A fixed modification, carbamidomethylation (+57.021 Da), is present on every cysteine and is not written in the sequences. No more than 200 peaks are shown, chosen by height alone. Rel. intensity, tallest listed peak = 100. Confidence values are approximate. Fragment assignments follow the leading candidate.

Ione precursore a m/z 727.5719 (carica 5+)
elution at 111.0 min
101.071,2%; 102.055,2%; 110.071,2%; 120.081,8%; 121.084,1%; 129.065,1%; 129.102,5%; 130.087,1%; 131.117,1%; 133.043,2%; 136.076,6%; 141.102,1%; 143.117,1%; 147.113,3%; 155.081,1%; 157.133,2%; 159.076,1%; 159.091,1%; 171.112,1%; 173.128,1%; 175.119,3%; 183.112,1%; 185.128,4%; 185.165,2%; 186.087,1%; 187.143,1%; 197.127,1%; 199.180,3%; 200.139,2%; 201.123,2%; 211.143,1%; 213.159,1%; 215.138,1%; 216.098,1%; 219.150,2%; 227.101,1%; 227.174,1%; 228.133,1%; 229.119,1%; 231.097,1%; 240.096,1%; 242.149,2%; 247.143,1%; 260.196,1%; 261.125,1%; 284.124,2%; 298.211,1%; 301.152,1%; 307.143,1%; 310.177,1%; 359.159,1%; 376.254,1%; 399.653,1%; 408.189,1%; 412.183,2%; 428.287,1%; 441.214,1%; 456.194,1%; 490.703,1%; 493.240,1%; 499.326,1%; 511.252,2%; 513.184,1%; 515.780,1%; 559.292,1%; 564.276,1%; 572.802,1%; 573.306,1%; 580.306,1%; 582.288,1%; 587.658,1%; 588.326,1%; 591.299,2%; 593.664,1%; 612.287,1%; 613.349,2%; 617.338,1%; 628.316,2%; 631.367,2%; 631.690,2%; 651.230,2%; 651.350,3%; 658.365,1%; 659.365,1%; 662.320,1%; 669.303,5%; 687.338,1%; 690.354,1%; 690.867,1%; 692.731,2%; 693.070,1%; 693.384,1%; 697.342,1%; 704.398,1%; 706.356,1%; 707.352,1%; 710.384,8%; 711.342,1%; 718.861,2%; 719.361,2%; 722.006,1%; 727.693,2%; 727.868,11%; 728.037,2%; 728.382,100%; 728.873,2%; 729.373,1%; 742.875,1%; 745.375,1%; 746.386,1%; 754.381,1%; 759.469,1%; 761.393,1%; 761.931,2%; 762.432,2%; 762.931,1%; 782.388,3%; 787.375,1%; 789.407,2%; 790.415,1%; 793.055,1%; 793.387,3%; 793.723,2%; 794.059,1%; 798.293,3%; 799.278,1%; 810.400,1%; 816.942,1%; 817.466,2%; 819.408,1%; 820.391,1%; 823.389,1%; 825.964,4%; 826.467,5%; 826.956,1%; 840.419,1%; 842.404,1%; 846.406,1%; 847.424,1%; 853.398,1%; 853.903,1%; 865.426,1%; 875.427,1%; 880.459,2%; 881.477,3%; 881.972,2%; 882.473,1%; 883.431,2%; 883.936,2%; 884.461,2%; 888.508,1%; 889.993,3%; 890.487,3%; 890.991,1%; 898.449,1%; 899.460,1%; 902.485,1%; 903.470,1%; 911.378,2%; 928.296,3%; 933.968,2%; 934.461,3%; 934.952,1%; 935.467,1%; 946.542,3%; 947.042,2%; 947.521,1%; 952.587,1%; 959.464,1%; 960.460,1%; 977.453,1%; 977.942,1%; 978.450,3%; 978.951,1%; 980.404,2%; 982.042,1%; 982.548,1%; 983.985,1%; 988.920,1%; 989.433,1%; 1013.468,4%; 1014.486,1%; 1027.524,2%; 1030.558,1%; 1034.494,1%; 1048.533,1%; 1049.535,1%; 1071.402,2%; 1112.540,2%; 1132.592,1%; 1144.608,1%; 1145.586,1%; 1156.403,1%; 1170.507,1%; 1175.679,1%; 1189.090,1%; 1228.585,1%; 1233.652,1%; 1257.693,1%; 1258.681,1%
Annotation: 147.113 is y1 +K, 376.254 is y3 +TK, 759.469 is y7, 690.354 is y12++, 754.381 is y13++ +Q, 883.431 is y15++ +EE, 933.968 is y16++ +T, 1189.090 is y21++, 793.055 is y21+++, 247.143 is b2 +VF, 789.407 is b7, 902.485 is b8 +L, 1030.558 is b9 +Q, 515.780 is b9++, 1144.608 is b10 +N, 572.802 is b10++, 1257.693 is b11 +I, 884.461 is b16++, 129.102 is y1-H2O, 130.087 is y1-NH3, 745.375 is y13-H2O++, 810.400 is y14-NH3++, 219.150 is a2, 101.071 is imm Q, 102.055 is imm E, 120.081 is imm F, 121.084 is imm F isotope, 573.306 is b10++ isotope, 790.415 is b7 isotope, 883.936 is y15++ isotope, 934.461 is y16++ isotope
First choice: VFLKGDELQNIPGEQVTEEQFTDEQGNIVTKK
Conf.: fairly confident, 90%
Chemical formula: C159H253N41O56 | Mass error: +0.6 ppm | Explained intensity: 13% | Cleavages seen: 13 of 31 | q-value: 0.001 | Organism: Mus musculus | Precursor neutral mass: 3632.823 Da | Residues the ladder does not order: V1-F2, L3-E7, P12-V16, F21-Q25, G26-V29, T30-K31

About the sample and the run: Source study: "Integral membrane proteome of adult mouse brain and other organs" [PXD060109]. Material from Mus musculus was analysed. The sample: genotype: wild type; material: skeletal muscle; extract: integral membrane fraction (carbonate-extracted); time: adult. Digest: trypsin.